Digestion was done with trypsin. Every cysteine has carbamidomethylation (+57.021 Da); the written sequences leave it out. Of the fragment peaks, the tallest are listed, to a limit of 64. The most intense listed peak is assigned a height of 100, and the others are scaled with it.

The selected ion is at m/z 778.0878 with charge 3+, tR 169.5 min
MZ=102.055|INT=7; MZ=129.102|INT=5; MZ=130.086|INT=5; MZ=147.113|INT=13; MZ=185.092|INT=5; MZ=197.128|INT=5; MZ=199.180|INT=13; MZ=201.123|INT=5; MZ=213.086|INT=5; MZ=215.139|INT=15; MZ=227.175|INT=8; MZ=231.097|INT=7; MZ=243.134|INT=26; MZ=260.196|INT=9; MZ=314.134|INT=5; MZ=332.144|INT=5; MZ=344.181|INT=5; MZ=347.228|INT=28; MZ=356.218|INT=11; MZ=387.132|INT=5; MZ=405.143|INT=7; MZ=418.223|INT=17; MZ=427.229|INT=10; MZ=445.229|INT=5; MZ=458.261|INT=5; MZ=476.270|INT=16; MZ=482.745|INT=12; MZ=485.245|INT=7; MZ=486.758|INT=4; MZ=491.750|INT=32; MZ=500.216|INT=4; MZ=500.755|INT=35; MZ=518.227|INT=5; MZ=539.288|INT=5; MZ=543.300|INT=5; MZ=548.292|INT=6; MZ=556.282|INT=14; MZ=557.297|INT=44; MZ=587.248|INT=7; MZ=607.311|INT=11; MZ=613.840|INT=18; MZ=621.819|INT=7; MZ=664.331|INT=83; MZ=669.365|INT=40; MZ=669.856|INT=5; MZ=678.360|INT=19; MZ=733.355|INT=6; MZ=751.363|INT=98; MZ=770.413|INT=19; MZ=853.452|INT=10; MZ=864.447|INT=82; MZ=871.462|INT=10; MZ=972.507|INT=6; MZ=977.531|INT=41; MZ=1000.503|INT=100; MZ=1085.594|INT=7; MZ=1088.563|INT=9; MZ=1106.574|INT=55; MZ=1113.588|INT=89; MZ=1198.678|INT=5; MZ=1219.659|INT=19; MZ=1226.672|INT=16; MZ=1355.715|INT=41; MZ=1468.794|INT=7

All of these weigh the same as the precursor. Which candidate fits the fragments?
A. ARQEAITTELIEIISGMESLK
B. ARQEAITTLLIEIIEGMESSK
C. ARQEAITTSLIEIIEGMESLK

ARQEAITTELIEIISGMESLK, choice A.

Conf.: 99%
Peak identities:
102.06 → E immonium
129.10 → y1-H2O
130.09 → y1-NH3
147.11 → y1
197.13 → int IT-H2O
199.18 → int LI-CO
201.12 → int IS
213.09 → int TE-H2O
215.14 → int IT
227.18 → int LI
231.10 → int TE
243.13 → int EL
260.20 → y2
314.13 → int TTE-H2O
332.14 → int TTE
344.18 → int TEL
347.23 → y3
356.22 → int ELI
405.14 → int SGME
427.23 → b8-H2O++
445.23 → int ITTE
458.26 → y4-H2O
476.27 → y4
485.25 → b4
491.75 → b9-H2O++
500.76 → b9++
548.29 → b10-H2O++
556.28 → b5
557.30 → b10++
607.31 → y5
613.84 → b11++
664.33 → y6
669.37 → b6
678.36 → b12++
733.36 → y7-H2O
751.36 → y7
770.41 → b7
853.45 → b8-H2O
864.45 → y8
871.46 → b8
972.51 → a9
977.53 → y9
1000.50 → b9
1085.59 → a10
1088.56 → y10-H2O
1106.57 → y10
1113.59 → b10
1198.68 → a11
1219.66 → y11
1226.67 → b11
1355.72 → b12
1468.79 → b13